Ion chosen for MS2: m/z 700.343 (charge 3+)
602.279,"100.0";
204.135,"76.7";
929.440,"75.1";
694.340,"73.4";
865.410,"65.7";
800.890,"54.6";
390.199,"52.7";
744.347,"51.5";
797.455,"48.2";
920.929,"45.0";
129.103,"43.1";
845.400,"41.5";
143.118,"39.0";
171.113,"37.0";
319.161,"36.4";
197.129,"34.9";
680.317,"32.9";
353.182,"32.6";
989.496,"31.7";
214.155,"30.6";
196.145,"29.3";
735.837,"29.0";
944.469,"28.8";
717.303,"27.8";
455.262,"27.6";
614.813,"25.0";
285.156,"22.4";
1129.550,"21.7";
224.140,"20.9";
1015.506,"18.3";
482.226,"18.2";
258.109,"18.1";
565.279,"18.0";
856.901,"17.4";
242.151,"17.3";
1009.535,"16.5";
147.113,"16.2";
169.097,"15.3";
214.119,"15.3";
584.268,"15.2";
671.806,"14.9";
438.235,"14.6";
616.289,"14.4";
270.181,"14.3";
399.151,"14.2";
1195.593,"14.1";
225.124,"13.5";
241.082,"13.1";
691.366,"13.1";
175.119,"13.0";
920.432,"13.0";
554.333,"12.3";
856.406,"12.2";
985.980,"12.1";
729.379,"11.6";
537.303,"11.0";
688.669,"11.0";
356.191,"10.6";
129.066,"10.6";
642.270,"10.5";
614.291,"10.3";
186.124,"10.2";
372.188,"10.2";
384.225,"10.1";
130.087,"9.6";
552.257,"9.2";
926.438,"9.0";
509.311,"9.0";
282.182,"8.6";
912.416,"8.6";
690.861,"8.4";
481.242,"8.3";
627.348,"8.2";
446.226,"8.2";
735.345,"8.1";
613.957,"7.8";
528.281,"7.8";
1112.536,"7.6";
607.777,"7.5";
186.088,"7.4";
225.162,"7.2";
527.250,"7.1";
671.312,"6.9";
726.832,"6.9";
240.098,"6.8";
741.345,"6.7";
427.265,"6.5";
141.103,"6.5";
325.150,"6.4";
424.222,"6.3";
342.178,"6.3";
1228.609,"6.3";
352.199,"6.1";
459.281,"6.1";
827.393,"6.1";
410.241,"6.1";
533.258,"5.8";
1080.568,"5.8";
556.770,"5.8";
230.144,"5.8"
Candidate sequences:
1. QLQELQQQQEEEERQR (very high)
Cleavages seen: 10 of 15
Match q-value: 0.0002
Protein's organism: Homo sapiens
Order taken from the database: Q9-E13, R14-Q15
Fragment ions:
175.119 → y1+
214.155 → a2+
224.140 → b2-H2O+
225.124 → b2-NH3+
230.144 → y3++
242.151 → b2+
352.199 → b3-H2O+
353.182 → b3-NH3+
459.281 → y3+
481.242 → b4-H2O+
482.226 → b4-NH3+
552.257 → y8++
607.777 → y9-NH3++
616.289 → y9++
671.312 → y10-H2O++
671.806 → y10-NH3++
680.317 → y10++
694.340 → precursor-H2O+++
735.345 → y11-H2O++
735.837 → y11-NH3++
744.347 → y11++
800.890 → y12++
856.406 → y13-H2O++
856.901 → y13-NH3++
865.410 → y13++
920.432 → y14-H2O++
920.929 → y14-NH3++
929.440 → y14++
985.980 → y15++

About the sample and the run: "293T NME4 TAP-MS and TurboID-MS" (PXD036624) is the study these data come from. Organism of origin: Homo sapiens. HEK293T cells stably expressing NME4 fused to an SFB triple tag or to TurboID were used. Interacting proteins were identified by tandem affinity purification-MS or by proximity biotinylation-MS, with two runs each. The sample: strain: HEK293T; material: cells; treatment: bait: NME4. Proteins were digested with trypsin. The measurements used Q Exactive HF as the mass spectrometer and HCD for fragmentation.